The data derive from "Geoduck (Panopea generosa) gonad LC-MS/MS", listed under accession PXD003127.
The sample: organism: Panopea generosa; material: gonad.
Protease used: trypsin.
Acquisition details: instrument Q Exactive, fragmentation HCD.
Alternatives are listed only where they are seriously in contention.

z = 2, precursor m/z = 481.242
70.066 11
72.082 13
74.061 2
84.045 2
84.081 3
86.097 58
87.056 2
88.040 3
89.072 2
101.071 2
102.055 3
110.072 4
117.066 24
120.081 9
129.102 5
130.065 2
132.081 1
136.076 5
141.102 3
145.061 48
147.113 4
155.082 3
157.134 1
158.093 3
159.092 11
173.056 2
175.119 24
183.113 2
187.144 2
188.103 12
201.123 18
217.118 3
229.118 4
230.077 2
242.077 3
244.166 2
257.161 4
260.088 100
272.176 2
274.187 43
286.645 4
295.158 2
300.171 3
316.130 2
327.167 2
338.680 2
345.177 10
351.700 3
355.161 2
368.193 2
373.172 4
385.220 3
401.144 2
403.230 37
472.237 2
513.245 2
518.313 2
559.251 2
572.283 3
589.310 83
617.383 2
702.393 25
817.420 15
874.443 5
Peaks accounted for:
175.119 → y1
274.187 → y2
403.230 → y3
589.310 → y4
295.158 → y4++
702.393 → y5
351.700 → y5++
817.420 → y6
874.443 → y7
145.061 → b2
260.088 → b3
373.172 → b4
559.251 → b5
158.093 → y1-NH3
257.161 → y2-NH3
385.220 → y3-H2O
572.283 → y4-NH3
286.645 → y4-NH3++
242.077 → b3-H2O
355.161 → b4-H2O
117.066 → a2
345.177 → a4
472.237 → precursor-H2O++
173.056 → internal GD
201.123 → internal DL-CO
229.118 → internal DL
272.176 → internal LW-CO
300.171 → internal LW
316.130 → internal WE
72.082 → Imm-V
84.045 → Imm-E-H2O
86.097 → Imm-L/I
88.040 → Imm-D
102.055 → Imm-E
159.092 → Imm-W
Potential peptides: {"SGDLWEVR": "99%"}
Modifications: none
Formula: C42H64N12O14
Calculated monoisotopic mass: 960.4665 Da
Share of listed intensity explained: 86%
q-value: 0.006
Neutral mass: 960.469 Da
Cleavage: one end was not made by the enzyme
Residues the ladder does not order: none